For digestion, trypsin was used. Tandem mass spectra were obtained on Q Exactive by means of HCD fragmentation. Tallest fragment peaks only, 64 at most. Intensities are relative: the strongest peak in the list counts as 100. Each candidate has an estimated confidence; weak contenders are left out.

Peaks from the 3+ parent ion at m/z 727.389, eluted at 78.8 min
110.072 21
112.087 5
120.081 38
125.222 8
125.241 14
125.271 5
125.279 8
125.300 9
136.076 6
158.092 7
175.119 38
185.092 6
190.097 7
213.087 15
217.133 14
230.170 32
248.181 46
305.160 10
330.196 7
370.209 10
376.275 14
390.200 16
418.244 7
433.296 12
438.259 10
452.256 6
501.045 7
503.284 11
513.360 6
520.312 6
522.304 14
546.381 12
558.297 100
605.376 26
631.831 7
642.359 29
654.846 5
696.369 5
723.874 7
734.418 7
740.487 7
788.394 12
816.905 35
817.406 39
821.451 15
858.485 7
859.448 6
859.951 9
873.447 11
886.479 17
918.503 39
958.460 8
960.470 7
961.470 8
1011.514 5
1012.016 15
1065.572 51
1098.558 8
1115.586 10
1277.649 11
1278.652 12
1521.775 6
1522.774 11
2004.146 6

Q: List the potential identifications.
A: (+229.16)-C(+57.02)IRPFPDFPSEGILFR
Probability: 99%

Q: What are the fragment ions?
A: 558.297 b7^2, 1065.572 y9, 817.406 b12^2+i, 918.503 y8, 120.081 immonium F, 175.119 y1, 816.905 b12^2, 230.170 intact tag, 642.359 b3-17, 605.376 y5, 886.479 b5-17, 390.200 b1, 821.451 y7, 213.087 internal-PD, 788.394 b11^2, 1278.652 y11+i, 503.284 b2, 1522.774 y13+i, 1277.649 y11, 873.447 b13^2, 305.160 y2-17, 370.209 b4-17^2, 1115.586 b7, 1098.558 b7-17, 723.874 b10^2, 158.092 y1-17, 631.831 b8^2, 330.196 b3^2, 734.418 y6, 418.244 y3-17, 452.256 b5^2, 1521.775 y13, 185.092 internal-PS, 112.087 immonium R-17